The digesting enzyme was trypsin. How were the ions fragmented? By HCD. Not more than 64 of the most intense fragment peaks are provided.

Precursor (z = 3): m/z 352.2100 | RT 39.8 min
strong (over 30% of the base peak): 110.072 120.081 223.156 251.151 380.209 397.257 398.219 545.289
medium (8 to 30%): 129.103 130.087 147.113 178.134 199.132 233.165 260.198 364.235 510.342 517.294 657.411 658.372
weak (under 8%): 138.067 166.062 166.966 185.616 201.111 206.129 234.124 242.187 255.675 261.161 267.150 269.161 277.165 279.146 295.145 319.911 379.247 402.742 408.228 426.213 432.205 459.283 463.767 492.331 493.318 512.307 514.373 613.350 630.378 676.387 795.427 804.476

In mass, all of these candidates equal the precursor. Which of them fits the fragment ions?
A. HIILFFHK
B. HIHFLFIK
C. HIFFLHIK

HIFFLHIK (C). b and y ions with a match: 6 for A, 8 for B and 15 for C.

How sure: 90%
Fragment ions:
147.11 y1
260.20 y2
397.26 y3
199.13 y3^2+
510.34 y4
255.68 y4^2+
657.41 y5
804.48 y6
402.74 y6^2+
459.28 y7^2+
251.15 b2
398.22 b3
545.29 b4
658.37 b5
795.43 b6
129.10 y1-H2O
130.09 y1-NH3
242.19 y2-H2O
379.25 y3-H2O
492.33 y4-H2O
493.32 y4-NH3
380.21 b3-H2O
223.16 a2
517.29 a4
630.38 a5
233.17 int IF-CO
261.16 int IF
267.15 int FF-CO
295.15 int FF
364.24 int LHI
408.23 int IFF
110.07 immonium H
120.08 immonium F